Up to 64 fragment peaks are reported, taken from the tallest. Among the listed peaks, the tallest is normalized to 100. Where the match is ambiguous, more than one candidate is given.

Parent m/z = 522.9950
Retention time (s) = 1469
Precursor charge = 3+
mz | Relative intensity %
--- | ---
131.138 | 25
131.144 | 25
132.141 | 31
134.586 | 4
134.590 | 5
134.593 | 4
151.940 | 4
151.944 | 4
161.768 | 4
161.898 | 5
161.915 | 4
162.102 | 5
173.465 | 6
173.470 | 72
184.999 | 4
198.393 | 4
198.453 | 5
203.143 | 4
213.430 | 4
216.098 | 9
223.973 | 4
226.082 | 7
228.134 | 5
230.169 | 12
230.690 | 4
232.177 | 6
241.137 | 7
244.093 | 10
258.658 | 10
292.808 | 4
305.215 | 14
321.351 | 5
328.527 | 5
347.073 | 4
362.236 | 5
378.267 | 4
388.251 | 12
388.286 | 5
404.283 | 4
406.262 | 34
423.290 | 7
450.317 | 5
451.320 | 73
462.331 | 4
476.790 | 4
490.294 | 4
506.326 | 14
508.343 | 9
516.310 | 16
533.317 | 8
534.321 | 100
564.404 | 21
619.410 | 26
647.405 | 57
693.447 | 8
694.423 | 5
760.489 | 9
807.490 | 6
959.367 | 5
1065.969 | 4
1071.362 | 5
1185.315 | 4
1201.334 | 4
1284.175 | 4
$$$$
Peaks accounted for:
- 451.320: y1 +K[iTRAQ8plex]
- 564.404: y2 +I
- 693.447: y3 +E
- 807.490: y4 +N
- 406.262: b1 +[iTRAQ8plex]-T
- 534.321: b2 +Q
- 647.405: b3 +L
- 760.489: b4 +L
- 516.310: b2-18
- 378.267: a1
- 506.326: a2
- 619.410: a3
- 216.098: internal-NE-28
- 226.082: internal-NE-18
- 228.134: internal-LN
- 244.093: internal-NE
- 305.215: intact tag
Proposed sequence: [iTRAQ8plex]-TQLLNEIK[iTRAQ8plex] - almost certain
Precursor error: +1.9 ppm | Matched intensity: 52% | Bond coverage: 7 of 7 | Protein: Protein KRI1 (KRI1, P42846) | Location: 166-173 | Protein's organism: Saccharomyces cerevisiae | Precursor neutral mass: 1565.963 Da | Order not fixed by the main ion series: none

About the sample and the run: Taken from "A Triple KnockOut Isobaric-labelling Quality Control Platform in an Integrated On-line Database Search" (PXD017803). Species: Saccharomyces cerevisiae. The sample was digested using trypsin. Spectra were acquired by HCD fragmentation.